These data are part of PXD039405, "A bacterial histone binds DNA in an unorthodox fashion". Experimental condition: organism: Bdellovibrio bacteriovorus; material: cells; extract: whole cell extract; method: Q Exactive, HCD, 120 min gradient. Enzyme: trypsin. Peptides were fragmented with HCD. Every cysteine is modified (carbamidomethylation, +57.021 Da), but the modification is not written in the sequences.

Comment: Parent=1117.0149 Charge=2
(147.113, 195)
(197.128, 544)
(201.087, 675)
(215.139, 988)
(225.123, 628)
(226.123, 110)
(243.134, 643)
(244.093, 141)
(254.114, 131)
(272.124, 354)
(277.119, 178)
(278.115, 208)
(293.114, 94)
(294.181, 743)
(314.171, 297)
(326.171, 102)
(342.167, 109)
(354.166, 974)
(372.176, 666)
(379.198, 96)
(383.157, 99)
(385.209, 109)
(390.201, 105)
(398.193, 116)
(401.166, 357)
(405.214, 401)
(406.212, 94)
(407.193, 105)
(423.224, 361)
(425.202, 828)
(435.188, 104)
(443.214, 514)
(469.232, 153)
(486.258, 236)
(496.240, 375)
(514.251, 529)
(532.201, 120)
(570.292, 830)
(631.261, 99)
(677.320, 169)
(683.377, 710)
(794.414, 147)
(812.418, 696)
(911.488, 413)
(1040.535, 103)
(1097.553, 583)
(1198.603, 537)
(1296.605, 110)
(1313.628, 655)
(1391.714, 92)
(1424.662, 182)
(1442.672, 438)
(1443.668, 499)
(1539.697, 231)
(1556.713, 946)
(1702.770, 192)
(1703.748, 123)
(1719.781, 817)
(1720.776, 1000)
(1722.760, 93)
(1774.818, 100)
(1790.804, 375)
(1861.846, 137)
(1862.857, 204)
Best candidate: EIEAAYNEDTGEVELFEFK
Confidence: confident
Modified residues: none | Chemical formula: C100H145N21O37 | Calculated mass: 2232.0110 Da | Precursor error: +1.9 ppm | Intensity explained: 88% | Bonds covered: 17 of 18 | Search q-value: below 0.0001 | Protein match: Transcription termination/antitermination protein NusA (nusA, Q6MMS7) | Residues: 48-66 | Organism: Bdellovibrio bacteriovorus
Annotated peaks:
147.113	y(1)
201.087	EA internal
215.139	a(2)
225.123	b(2)-H2O
243.134	b(2)
244.093	NE internal
254.114	EAA-H2O internal
272.124	EAA internal
277.119	FE internal
278.115	YN internal
294.181	y(2)
314.171	IEA internal
354.166	b(3)-H2O
372.176	b(3)
385.209	IEAA internal
390.201	ELF internal
405.214	y(3)-H2O
423.224	y(3)
425.202	b(4)-H2O
435.188	EAAY internal
443.214	b(4)
486.258	a(5)
496.240	b(5)-H2O
514.251	b(5)
570.292	y(4)
677.320	b(6)
683.377	y(5)
794.414	y(6)-H2O
812.418	y(6)
911.488	y(7)
1040.535	y(8)
1097.553	y(9)
1198.603	y(10)
1296.605	y(11)-NH3
1313.628	y(11)
1424.662	y(12)-H2O
1442.672	y(12)
1443.668	y(12) isotope
1539.697	y(13)-NH3
1556.713	y(13)
1719.781	y(14)
1720.776	y(14) isotope
1790.804	y(15)
1861.846	y(16)
1862.857	y(16) isotope